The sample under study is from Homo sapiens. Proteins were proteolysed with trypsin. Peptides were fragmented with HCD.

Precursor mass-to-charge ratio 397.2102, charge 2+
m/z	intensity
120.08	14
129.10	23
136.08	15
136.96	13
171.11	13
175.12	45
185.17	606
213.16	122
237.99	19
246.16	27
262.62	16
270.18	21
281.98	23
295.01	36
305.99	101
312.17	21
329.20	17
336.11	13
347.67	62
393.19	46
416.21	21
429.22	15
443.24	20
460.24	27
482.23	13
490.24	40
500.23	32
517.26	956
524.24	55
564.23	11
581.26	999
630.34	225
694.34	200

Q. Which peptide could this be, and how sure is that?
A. VLGMM(ox)AR
Match confidence: very high, 98%

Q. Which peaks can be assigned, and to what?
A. 171.11 is internal-LG, 175.12 is y1, 185.17 is a2, 213.16 is b2, 246.16 is y2, 262.62 is y4++, 270.18 is b3, 329.20 is y3-CH4SO, 336.11 is internal-GMM(ox), 347.67 is y6++, 393.19 is y3, 460.24 is y4-CH4SO, 517.26 is y5-CH4SO, 524.24 is y4, 564.23 is y5-NH3, 581.26 is y5, 630.34 is y6-CH4SO, 694.34 is y6